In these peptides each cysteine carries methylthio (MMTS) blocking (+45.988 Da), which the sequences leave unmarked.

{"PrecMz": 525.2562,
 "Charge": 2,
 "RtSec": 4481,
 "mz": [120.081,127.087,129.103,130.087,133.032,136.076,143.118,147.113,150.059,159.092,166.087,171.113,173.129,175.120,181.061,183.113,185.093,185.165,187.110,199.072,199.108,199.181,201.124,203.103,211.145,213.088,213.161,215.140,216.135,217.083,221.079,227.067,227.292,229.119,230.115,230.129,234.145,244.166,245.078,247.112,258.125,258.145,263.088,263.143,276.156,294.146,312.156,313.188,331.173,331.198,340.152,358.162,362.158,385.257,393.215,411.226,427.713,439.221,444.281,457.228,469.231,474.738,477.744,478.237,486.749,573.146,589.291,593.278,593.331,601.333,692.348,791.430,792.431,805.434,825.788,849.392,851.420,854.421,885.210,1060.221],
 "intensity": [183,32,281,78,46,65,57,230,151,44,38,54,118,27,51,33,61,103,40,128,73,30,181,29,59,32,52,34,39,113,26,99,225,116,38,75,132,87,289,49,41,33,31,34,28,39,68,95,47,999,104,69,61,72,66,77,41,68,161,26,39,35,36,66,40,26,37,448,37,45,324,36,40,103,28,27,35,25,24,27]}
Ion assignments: y1 +K at 147.113, y2 +S at 234.145, y3 +P at 331.198, y4 +L at 444.281, y5 +C at 593.278, y6 +V at 692.348, y7 +L at 805.434, b2 +ED at 245.078, b3 +L at 358.162, b4 +V at 457.228, y1-H2O at 129.103, y1-NH3 at 130.087, y2-H2O at 216.135, y3-H2O at 313.188, b2-H2O at 227.067, b3-H2O at 340.152, b4-H2O at 439.221, a2 at 217.083, int PS at 185.093, int LV-CO at 185.165, int DL-CO at 201.124, int LP at 211.145, int LV at 213.161, int DL at 229.119, int CL at 263.088, int LVC at 362.158
First choice: EDLVCLPSK [99%]
Chemical formula: C44H76N10O15S2
Intensity explained: 60%
Backbone bonds with an ion: 7 of 8
Neutral mass: 1048.498 Da

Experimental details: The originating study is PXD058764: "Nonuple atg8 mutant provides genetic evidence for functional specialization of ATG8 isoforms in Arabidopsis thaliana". organism=Arabidopsis thaliana. Conditions of this sample: strain: Col-0; material: seedlings, 7-day-old; extract: streptavidin pull-down of biotinylated proteins, on-bead trypsin digest. Peptides were produced with trypsin as the protease. Instrument and fragmentation method: Orbitrap Exploris 480, HCD.